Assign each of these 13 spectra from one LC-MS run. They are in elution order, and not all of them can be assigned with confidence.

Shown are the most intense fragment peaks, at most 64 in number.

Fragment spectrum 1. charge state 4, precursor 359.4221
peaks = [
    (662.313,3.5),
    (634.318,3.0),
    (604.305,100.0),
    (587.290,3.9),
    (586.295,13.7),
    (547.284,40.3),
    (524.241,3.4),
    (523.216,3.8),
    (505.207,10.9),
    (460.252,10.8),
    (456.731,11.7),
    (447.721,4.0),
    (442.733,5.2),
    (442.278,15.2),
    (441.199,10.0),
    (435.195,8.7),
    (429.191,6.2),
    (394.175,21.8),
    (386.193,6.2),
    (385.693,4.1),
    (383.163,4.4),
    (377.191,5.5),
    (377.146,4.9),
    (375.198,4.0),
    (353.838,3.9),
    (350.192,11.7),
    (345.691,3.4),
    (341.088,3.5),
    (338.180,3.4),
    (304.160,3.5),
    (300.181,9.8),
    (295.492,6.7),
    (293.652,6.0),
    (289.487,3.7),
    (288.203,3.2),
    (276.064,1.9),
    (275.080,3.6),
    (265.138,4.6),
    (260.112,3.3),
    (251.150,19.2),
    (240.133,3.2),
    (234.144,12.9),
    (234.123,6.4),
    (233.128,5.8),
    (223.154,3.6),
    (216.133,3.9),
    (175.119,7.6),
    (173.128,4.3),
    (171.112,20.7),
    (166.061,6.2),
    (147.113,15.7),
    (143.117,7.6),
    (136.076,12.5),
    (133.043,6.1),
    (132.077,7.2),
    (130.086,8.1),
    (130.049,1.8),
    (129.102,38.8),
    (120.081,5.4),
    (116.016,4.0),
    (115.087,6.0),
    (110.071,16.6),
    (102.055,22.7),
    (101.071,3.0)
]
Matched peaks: 129.102 -> y(1)-H2O, 102.055 -> immonium E, 394.175 -> y(3), 251.150 -> b(2), 110.071 -> immonium H, 147.113 -> y(1), 234.144 -> y(2), 136.076 -> immonium Y, 456.731 -> b(8)^2, 505.207 -> y(4)-H2O, 441.199 -> y(11)^3, 130.086 -> y(1)-NH3, 133.043 -> immonium C(cam), 377.191 -> b(4)-H2O, 377.146 -> y(3)-NH3, 383.163 -> y(6)-H2O^2, 375.198 -> b(7)^2, 447.721 -> b(8)-H2O^2, 216.133 -> y(2)-H2O, 523.216 -> y(4), 223.154 -> a(2), 524.241 -> b(5), 338.180 -> b(3)
Interpretation: IHSGEKPYEC[+57.0215]SK, 99%

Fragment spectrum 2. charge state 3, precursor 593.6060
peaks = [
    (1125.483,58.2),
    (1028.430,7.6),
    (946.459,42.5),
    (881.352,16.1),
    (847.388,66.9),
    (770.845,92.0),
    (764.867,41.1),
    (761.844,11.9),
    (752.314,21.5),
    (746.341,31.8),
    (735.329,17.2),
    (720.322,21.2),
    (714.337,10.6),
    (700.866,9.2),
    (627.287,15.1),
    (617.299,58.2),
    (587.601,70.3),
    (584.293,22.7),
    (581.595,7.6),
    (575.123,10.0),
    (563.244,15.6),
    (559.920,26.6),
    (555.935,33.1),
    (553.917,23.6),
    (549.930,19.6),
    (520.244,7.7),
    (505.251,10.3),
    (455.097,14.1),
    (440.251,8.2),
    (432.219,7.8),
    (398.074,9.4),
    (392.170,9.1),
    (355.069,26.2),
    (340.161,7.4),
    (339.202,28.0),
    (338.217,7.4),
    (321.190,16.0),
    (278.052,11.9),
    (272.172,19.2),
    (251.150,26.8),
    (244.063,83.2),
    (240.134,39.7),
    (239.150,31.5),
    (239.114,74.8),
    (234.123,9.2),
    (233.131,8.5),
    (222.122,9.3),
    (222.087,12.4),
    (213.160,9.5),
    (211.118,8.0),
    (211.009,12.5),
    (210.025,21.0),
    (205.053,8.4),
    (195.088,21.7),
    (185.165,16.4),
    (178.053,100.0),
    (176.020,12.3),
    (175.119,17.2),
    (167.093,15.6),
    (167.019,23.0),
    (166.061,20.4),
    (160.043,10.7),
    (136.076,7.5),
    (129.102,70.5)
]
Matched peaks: 770.845 -> y(13)^2, 239.114 -> b(2), 587.601 -> precursor-H2O^3, 1125.483 -> y(9), 559.920 -> y(14)^3, 752.314 -> y(6), 720.322 -> y(12)^2, 175.119 -> y(1), 881.352 -> y(7), 563.244 -> y(9)^2, 627.287 -> y(10)^2, 761.844 -> y(13)-H2O^2, 505.251 -> y(4), 392.170 -> y(3), 211.118 -> a(2), 1028.430 -> y(8), 340.161 -> b(3)
Interpretation: THTGEKPFEC[+57.0215]SIC[+57.0215]GR, 99%

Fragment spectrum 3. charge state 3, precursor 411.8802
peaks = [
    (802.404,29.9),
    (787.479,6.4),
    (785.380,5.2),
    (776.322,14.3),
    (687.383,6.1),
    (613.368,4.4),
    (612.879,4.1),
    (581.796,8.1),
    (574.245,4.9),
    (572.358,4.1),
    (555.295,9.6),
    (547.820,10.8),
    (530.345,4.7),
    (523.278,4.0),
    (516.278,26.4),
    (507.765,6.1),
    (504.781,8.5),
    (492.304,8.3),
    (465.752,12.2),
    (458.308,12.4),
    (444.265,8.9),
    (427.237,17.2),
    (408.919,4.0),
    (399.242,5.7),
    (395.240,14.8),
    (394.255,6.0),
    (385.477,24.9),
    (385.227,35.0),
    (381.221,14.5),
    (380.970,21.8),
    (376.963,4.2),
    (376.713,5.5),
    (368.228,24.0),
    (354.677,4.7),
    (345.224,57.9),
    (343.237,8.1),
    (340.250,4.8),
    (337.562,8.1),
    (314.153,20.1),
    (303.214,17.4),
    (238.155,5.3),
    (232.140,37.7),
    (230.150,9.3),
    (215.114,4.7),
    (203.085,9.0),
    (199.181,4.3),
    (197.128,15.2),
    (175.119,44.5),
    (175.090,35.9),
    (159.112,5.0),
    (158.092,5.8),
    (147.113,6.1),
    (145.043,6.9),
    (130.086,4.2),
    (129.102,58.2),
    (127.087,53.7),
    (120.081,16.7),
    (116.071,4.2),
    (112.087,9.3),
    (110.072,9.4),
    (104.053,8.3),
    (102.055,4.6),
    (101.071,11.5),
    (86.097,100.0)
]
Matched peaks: 86.097 -> immonium L/I, 345.224 -> y(3), 175.119 -> y(1), 232.140 -> y(2), 175.090 -> a(2), 802.404 -> y(7), 516.278 -> y(9)^2, 776.322 -> b(7), 458.308 -> y(4), 465.752 -> y(8)^2, 112.087 -> immonium R-NH3, 230.150 -> internal-TK, 203.085 -> b(2), 104.053 -> immonium M, 581.796 -> y(10)^2, 507.765 -> y(9)-NH3^2, 687.383 -> y(6), 158.092 -> y(1)-NH3, 785.380 -> y(7)-NH3, 215.114 -> y(2)-NH3
Interpretation: AMTKDN[+0.9840]NLLGR, 60%; AMTKDNN[+0.9840]LLGR, 35%

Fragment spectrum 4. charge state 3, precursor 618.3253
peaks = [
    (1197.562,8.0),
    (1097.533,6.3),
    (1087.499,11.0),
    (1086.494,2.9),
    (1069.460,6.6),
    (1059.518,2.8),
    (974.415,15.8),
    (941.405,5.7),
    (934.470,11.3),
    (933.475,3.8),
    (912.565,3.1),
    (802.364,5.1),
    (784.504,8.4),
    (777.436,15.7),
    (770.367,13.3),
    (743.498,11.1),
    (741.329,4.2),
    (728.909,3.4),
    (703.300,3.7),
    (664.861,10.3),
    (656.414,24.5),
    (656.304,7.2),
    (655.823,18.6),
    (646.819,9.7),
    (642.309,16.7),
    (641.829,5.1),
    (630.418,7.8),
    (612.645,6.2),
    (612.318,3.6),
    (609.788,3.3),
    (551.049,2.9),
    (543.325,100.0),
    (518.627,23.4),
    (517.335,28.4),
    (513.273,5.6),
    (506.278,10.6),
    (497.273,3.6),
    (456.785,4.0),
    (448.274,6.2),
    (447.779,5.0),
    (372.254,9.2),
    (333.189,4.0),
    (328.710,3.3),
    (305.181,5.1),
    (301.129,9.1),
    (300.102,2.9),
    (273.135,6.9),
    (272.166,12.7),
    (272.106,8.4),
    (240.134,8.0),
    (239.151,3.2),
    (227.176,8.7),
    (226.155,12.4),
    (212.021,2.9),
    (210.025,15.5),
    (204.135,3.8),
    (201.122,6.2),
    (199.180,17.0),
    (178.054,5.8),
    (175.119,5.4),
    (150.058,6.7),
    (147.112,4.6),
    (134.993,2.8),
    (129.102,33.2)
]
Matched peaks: 543.325 -> y(5), 656.414 -> y(6), 518.627 -> y(14)^3, 655.823 -> b(12)^2, 642.309 -> internal-PKSEAE, 777.436 -> y(14)^2, 272.166 -> y(5)^2, 226.155 -> internal-PK, 664.861 -> y(12)^2, 646.819 -> b(12)-H2O^2, 784.504 -> y(7), 272.106 -> a(3), 1197.562 -> b(11), 1069.460 -> b(10), 448.274 -> y(8)-NH3^2, 612.645 -> precursor-NH3^3, 941.405 -> b(9), 175.119 -> y(1), 447.779 -> y(8)-H2O^2, 741.329 -> b(7), 333.189 -> y(3), 456.785 -> y(8)^2, 612.318 -> precursor-H2O^3, 728.909 -> y(13)^2, 328.710 -> y(6)^2, 912.565 -> y(8), 300.102 -> b(3)
Interpretation: C[+39.9949]GVPKSEAEQKLPLGTR, 70%

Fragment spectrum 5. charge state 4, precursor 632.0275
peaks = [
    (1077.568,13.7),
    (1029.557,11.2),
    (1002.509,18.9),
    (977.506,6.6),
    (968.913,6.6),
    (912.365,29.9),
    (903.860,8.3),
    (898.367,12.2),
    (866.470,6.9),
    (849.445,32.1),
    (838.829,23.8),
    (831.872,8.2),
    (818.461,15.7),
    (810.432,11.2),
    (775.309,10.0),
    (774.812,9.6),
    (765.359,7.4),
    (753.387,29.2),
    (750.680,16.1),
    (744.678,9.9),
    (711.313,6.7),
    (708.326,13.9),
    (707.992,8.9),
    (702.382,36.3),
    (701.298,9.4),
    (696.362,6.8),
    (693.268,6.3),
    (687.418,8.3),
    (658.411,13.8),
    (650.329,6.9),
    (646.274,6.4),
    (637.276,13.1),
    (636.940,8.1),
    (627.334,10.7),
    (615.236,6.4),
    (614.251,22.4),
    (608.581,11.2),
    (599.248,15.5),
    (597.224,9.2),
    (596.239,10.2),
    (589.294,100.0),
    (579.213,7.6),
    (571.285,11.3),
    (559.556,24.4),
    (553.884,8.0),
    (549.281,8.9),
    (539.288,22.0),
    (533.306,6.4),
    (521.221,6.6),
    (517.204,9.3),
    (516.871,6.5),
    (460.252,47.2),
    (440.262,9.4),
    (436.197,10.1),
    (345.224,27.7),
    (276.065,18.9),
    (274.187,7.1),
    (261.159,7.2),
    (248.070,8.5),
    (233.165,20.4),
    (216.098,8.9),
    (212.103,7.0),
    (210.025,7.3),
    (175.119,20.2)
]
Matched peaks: 589.294 -> y(5), 460.252 -> y(4), 702.382 -> y(6), 849.445 -> y(7), 912.365 -> b(14)^2, 345.224 -> y(3), 559.556 -> b(13)^3, 838.829 -> b(13)^2, 233.165 -> internal-FL-CO, 175.119 -> y(1), 276.065 -> b(2), 750.680 -> y(18)^3, 708.326 -> y(17)^3 iso1, 571.285 -> y(5)-H2O, 608.581 -> b(14)^3, 517.204 -> b(4), 707.992 -> y(17)^3, 248.070 -> a(2), 903.860 -> b(14)-NH3^2, 261.159 -> internal-FL, 274.187 -> y(2), 977.506 -> y(8), 968.913 -> b(15)^2, 516.871 -> b(12)^3, 646.274 -> b(15)^3, 693.268 -> b(11)^2
Interpretation: DC[+57.0215]QLNAHKDHQYQFLEDAVR, carrying a calcium ion in place of two protons (+37.947 Da) at an undetermined site, 90%

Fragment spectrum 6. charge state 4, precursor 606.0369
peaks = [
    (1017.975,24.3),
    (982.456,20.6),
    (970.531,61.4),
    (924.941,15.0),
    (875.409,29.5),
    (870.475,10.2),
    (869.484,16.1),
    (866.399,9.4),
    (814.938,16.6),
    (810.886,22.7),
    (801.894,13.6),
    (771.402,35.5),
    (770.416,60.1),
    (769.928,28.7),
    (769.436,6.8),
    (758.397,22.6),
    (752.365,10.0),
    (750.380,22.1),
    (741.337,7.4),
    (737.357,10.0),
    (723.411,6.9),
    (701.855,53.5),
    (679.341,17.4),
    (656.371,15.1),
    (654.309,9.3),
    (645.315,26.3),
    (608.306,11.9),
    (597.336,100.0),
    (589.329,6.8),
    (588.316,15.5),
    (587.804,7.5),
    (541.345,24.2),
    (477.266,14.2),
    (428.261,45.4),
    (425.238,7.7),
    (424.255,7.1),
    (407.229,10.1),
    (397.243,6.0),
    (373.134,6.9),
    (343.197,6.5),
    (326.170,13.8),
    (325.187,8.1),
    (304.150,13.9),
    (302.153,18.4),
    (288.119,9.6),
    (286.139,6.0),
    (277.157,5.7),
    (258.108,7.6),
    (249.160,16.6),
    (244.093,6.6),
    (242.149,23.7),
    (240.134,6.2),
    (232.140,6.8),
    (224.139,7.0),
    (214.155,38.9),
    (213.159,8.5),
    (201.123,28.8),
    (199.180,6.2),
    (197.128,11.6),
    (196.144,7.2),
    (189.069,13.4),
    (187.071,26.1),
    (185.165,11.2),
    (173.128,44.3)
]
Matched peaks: nothing assigned
Interpretation: no reliable match

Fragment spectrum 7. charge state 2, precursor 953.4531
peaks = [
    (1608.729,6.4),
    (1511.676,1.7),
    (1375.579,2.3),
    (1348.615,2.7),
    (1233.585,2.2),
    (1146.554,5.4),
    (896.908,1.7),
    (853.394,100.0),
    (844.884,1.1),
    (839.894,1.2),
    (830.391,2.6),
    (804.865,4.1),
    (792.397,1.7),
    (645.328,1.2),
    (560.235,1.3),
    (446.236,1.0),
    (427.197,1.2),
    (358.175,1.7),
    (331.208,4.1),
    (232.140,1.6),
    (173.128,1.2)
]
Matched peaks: 853.394 -> y(15)^2, 1608.729 -> y(14), 1146.554 -> y(10), 804.865 -> y(14)^2, 331.208 -> y(3), 1348.615 -> y(12), 1233.585 -> y(11), 1511.676 -> y(13), 792.397 -> y(7), 358.175 -> internal-PPY, 896.908 -> y(16)^2, 232.140 -> y(2), 560.235 -> internal-PPYS[+27.9949]S, 645.328 -> y(6), 173.128 -> a(2), 844.884 -> y(15)-NH3^2, 446.236 -> y(4)
Interpretation: LSPPYS[+27.9949]SPQEFAQDVGR, 85%

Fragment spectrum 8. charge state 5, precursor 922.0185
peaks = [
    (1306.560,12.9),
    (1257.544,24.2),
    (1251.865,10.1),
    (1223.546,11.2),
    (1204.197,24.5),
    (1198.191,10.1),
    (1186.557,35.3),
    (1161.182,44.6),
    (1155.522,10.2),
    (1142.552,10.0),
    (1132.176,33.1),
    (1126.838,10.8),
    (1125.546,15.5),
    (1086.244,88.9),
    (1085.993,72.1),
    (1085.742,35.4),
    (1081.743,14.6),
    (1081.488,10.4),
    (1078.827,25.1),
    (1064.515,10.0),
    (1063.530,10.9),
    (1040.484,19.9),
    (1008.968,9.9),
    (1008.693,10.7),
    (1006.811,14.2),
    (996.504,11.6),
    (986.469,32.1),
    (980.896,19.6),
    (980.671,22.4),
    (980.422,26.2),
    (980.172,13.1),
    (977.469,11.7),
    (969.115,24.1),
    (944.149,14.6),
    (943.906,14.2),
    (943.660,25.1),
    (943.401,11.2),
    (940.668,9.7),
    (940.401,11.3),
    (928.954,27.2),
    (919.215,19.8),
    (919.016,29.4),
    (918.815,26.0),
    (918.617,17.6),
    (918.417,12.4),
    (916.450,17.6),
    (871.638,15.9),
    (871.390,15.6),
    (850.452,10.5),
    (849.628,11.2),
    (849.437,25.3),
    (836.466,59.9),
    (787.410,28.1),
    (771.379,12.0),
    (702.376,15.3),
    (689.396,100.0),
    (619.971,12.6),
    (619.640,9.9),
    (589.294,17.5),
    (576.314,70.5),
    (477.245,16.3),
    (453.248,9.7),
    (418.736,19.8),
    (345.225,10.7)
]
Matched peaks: 689.396 -> b(6), 576.314 -> b(5), 836.466 -> b(7), 1161.182 -> y(28)^3, 1132.176 -> y(27)^3, 986.469 -> y(16)^2, 919.016 -> precursor-NH3^5 iso2, 928.954 -> y(15)^2, 918.815 -> precursor-NH3^5 iso1, 1078.827 -> y(26)^3, 1204.197 -> y(29)^3, 1257.544 -> y(30)^3, 969.115 -> y(23)^3, 1040.484 -> y(25)^3, 418.736 -> b(7)^2, 919.215 -> precursor-NH3^5 iso3, 918.617 -> precursor-NH3^5, 589.294 -> y(5), 477.245 -> b(4), 1125.546 -> b(9), 702.376 -> y(6), 1006.811 -> y(24)^3, 1306.560 -> y(31)^3, 619.971 -> y(15)^3 iso1, 918.417 -> precursor-H2O^5, 977.469 -> y(16)-H2O^2, 996.504 -> b(8), 345.225 -> y(3), 619.640 -> y(15)^3
Interpretation: HEPLVLFC[+57.0215]ESC[+57.0215]DTLTC[+57.0215]RDC[+57.0215]QLN[+0.9840]AHKDHQYQFLEDAVR, 60%; HEPLVLFC[+57.0215]ESC[+57.0215]DTLTC[+57.0215]RDC[+57.0215]QLNAHKDHQYQFLEDAVR isolated at M+1, 5%; HEPLVLFC[+57.0215]ESC[+57.0215]DTLTC[+57.0215]RDC[+57.0215]QLNAHKDHQ[+0.9840]YQFLEDAVR, 5%; HEPLVLFC[+57.0215]ESC[+57.0215]DTLTC[+57.0215]RDC[+57.0215]QLNAHKDHQYQ[+0.9840]FLEDAVR, 5%

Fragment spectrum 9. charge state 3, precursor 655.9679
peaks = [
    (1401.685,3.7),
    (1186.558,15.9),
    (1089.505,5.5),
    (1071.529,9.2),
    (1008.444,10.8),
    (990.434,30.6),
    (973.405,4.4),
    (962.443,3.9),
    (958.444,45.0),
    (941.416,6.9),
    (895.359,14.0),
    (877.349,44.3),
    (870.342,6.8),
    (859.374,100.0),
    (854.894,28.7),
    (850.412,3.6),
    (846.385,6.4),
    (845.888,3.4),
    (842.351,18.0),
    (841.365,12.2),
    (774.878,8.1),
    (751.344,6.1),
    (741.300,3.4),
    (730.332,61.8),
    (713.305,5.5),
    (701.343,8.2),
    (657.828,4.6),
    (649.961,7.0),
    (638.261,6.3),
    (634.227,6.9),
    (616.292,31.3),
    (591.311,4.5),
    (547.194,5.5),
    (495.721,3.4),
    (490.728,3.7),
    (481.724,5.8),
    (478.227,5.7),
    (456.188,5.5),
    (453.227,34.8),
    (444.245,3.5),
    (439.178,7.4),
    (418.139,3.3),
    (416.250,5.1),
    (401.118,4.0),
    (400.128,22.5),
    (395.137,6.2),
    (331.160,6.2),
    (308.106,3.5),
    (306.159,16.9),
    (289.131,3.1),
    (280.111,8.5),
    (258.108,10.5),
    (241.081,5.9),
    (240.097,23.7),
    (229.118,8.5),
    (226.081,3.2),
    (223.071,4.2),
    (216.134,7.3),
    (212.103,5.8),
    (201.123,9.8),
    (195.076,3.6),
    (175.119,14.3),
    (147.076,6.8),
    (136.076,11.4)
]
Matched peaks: 859.374 -> y(6), 730.332 -> y(5), 958.444 -> y(7), 877.349 -> b(7)-H2O, 453.227 -> y(3), 616.292 -> y(4), 990.434 -> b(8)-H2O, 854.894 -> y(13)^2, 240.097 -> b(2)-H2O, 400.128 -> b(3)-H2O, 842.351 -> y(6)-NH3, 306.159 -> y(2), 1186.558 -> y(9), 175.119 -> y(1), 895.359 -> b(7), 841.365 -> y(6)-H2O, 136.076 -> immonium Y, 1008.444 -> b(8), 258.108 -> b(2), 201.123 -> internal-DI-CO, 1071.529 -> y(8), 229.118 -> internal-DI, 280.111 -> internal-C[+57.0215]F-CO, 701.343 -> y(11)^2, 774.878 -> y(12)^2, 439.178 -> b(7)-H2O^2, 216.134 -> internal-SK, 649.961 -> precursor-H2O^3, 941.416 -> y(7)-NH3, 634.227 -> b(5)-H2O, 846.385 -> y(13)-NH3^2, 331.160 -> internal-SKD, 395.137 -> internal-C[+57.0215]FS, 241.081 -> b(2)-NH3, 478.227 -> internal-FSKD, 1089.505 -> b(9)-H2O, 713.305 -> y(5)-NH3, 547.194 -> b(4)-H2O, 657.828 -> y(10)^2, 1401.685 -> y(11), 444.245 -> internal-SKDI, 308.106 -> internal-C[+57.0215]F, 845.888 -> y(13)-H2O^2, 495.721 -> b(8)-H2O^2, 418.139 -> b(3), 289.131 -> y(2)-NH3
Interpretation: Q[+0.9840]QC[+57.0215]FSKDIVENYFMR, 85%; QQ[+0.9840]C[+57.0215]FSKDIVENYFMR, 15%

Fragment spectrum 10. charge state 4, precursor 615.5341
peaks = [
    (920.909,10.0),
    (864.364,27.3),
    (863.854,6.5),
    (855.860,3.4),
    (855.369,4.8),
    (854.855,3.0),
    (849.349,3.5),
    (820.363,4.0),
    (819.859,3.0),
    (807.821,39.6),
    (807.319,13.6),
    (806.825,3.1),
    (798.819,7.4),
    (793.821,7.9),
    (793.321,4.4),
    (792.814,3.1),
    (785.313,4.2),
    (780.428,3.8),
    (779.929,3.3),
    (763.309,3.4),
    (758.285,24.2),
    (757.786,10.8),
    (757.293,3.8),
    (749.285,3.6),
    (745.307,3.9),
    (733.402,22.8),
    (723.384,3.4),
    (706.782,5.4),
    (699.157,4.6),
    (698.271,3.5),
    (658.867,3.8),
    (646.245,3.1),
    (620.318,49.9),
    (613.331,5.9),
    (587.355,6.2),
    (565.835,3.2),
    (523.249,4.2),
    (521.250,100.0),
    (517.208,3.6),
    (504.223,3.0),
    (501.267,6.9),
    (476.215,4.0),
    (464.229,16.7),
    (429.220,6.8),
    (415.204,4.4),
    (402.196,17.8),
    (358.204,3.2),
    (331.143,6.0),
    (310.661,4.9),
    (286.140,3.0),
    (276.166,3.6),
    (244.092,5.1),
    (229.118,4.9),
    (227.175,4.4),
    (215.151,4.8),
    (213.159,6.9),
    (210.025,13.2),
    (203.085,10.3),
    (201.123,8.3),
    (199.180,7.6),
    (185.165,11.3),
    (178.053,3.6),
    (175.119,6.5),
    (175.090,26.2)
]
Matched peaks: 521.250 -> y(5), 620.318 -> y(6), 175.090 -> a(2), 733.402 -> y(7), 464.229 -> y(4), 807.319 -> b(15)^2, 185.165 -> internal-VI-CO, 757.786 -> b(14)^2, 203.085 -> b(2), 201.123 -> internal-EV-CO, 199.180 -> internal-IL-CO, 213.159 -> internal-VI, 175.119 -> y(1), 863.854 -> b(16)^2, 331.143 -> b(3), 244.092 -> internal-QD, 310.661 -> y(6)^2, 229.118 -> internal-EV, 227.175 -> internal-IL, 276.166 -> y(2), 517.208 -> b(5), 646.245 -> b(6), 504.223 -> y(5)-NH3, 286.140 -> internal-GEV, 854.855 -> b(16)-H2O^2
Interpretation: AMQDAEVSKSDIGEVILVGGMTR + an iron(III) ion in place of three protons (+52.911 Da) (site open), 90%

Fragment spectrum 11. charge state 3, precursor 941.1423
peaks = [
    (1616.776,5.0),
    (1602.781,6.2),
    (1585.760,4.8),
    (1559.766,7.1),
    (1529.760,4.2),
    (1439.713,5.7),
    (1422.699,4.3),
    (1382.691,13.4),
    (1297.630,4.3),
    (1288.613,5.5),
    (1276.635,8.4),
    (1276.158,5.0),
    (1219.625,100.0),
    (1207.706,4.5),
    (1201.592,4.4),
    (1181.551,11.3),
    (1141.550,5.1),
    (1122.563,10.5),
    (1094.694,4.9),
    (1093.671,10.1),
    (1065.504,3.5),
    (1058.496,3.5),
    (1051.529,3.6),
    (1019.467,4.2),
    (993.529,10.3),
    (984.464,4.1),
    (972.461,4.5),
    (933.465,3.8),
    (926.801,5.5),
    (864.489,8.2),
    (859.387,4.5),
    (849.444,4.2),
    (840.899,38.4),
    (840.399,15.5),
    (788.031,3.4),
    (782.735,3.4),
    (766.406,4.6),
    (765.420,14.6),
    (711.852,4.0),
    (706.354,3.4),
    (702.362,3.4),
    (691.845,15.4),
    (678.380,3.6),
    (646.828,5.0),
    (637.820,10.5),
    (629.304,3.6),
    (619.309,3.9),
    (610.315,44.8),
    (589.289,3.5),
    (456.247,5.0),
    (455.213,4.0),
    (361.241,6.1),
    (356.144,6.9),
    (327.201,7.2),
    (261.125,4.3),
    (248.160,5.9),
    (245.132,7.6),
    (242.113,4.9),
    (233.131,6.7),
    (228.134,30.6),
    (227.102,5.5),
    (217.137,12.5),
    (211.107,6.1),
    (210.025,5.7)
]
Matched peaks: 1219.625 -> y(11), 610.315 -> y(11)^2, 228.134 -> b(2), 691.845 -> y(12)^2, 765.420 -> y(7), 1382.691 -> y(12), 1181.551 -> b(20)^2, 1122.563 -> y(10), 637.820 -> b(11)-H2O^2, 993.529 -> y(9), 864.489 -> y(8), 327.201 -> b(3), 356.144 -> internal-PEE, 233.131 -> internal-YP-CO, 1602.781 -> b(13), 211.107 -> b(2)-NH3, 361.241 -> y(3), 248.160 -> y(2), 1439.713 -> b(12), 1288.613 -> y(22)-H2O^2, 227.102 -> internal-PE, 1616.776 -> y(14), 456.247 -> b(4), 646.828 -> b(11)^2, 1585.760 -> b(13)-NH3, 1201.592 -> y(11)-H2O, 261.125 -> internal-YP, 1297.630 -> y(22)^2, 1422.699 -> b(12)-NH3, 1529.760 -> y(13), 711.852 -> b(12)-NH3^2, 455.213 -> internal-PEEV, 619.309 -> b(5), 933.465 -> b(8), 678.380 -> y(6)
Interpretation: VQVEYKGETK[+43.0058]SFYPEEVSSMVLTK, 85%

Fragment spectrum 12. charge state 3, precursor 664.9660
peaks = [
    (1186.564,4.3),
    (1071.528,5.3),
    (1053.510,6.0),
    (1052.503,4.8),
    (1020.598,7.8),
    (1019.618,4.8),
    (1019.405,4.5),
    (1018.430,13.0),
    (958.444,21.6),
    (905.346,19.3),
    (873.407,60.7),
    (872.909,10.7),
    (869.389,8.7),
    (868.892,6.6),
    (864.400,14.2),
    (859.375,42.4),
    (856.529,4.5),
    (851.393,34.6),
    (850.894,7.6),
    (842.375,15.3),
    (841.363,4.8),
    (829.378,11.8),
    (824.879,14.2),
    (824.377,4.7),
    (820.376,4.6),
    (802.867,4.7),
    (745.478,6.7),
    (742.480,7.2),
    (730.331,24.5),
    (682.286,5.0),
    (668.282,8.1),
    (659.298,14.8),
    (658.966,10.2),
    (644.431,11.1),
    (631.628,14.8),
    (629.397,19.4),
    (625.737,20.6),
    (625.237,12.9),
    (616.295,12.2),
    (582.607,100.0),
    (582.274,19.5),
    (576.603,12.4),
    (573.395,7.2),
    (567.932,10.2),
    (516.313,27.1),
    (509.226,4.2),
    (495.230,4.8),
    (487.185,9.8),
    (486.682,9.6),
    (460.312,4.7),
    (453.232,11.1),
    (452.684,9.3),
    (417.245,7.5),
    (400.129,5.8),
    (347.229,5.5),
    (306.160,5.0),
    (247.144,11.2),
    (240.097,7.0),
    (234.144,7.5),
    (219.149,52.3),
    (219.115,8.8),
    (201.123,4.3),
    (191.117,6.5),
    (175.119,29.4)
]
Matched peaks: 859.375 -> y(6), 175.119 -> y(1), 730.331 -> y(5), 958.444 -> y(7), 905.346 -> b(7)-NH3, 659.298 -> precursor-NH3^3, 1018.430 -> b(8)-NH3, 616.295 -> y(4), 453.232 -> y(3), 658.966 -> precursor-H2O^3, 452.684 -> b(7)-H2O^2, 869.389 -> y(13)^2 iso1, 240.097 -> b(2)-NH3, 868.892 -> y(13)^2, 1053.510 -> y(8)-H2O, 400.129 -> b(3)-NH3, 1071.528 -> y(8), 306.160 -> y(2), 841.363 -> y(6)-H2O, 1186.564 -> y(9), 509.226 -> b(8)-H2O^2
Interpretation: QQC[+57.0215]FSK[+27.9949]DIVENYFMR, 50%; QQC[+57.0215]FS[+27.9949]KDIVENYFMR, 35%

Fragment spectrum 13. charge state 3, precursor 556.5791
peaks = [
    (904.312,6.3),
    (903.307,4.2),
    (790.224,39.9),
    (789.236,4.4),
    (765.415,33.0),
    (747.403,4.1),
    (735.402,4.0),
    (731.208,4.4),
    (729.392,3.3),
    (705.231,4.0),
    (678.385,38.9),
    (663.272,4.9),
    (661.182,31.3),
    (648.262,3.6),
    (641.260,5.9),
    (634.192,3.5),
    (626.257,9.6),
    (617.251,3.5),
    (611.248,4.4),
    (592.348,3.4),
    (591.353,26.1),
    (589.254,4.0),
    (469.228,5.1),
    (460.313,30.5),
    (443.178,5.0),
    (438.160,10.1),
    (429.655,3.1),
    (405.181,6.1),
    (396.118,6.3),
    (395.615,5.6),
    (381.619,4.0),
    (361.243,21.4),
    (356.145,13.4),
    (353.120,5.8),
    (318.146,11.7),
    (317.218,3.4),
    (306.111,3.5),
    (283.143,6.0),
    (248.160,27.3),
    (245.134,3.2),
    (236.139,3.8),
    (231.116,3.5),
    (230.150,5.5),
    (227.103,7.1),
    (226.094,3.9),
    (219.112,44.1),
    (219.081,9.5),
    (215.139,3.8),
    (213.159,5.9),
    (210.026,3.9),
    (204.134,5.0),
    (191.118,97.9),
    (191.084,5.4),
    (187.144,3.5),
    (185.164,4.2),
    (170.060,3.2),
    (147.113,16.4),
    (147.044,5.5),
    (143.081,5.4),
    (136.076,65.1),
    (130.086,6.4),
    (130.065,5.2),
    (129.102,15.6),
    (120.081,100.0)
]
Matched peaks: 120.081 -> immonium F, 191.118 -> a(2), 136.076 -> immonium Y, 219.112 -> b(2), 790.224 -> b(6), 678.385 -> y(6), 765.415 -> y(7), 661.182 -> b(5), 460.313 -> y(4), 248.160 -> y(2), 591.353 -> y(5), 361.243 -> y(3), 147.113 -> y(1), 129.102 -> y(1)-H2O, 318.146 -> internal-SMV, 219.081 -> internal-SM, 130.086 -> y(1)-NH3, 405.181 -> internal-SSMV, 213.159 -> internal-VL, 230.150 -> y(2)-H2O, 191.084 -> internal-SM-CO, 903.307 -> b(7), 185.164 -> internal-VL-CO, 747.403 -> y(7)-H2O, 215.139 -> internal-LT, 306.111 -> internal-SSM, 187.144 -> internal-LT-CO, 231.116 -> internal-MV
Interpretation: AFYPEEISSMVLTK, carrying an iron(III) ion in place of three protons (+52.911 Da) at an undetermined site, 90%

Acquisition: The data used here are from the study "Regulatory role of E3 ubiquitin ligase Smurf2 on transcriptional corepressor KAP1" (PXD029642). Sample: Homo sapiens. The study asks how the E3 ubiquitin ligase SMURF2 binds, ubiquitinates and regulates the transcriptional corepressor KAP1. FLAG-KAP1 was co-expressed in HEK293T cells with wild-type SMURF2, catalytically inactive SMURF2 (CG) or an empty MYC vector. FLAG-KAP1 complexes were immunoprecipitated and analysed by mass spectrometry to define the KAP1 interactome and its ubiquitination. Sample details: strain: HEK293T; material: cells; genotype: FLAG-KAP1 overexpression. The peptides result from digestion with trypsin. Peptides were fragmented with HCD and the spectra were recorded on Q Exactive.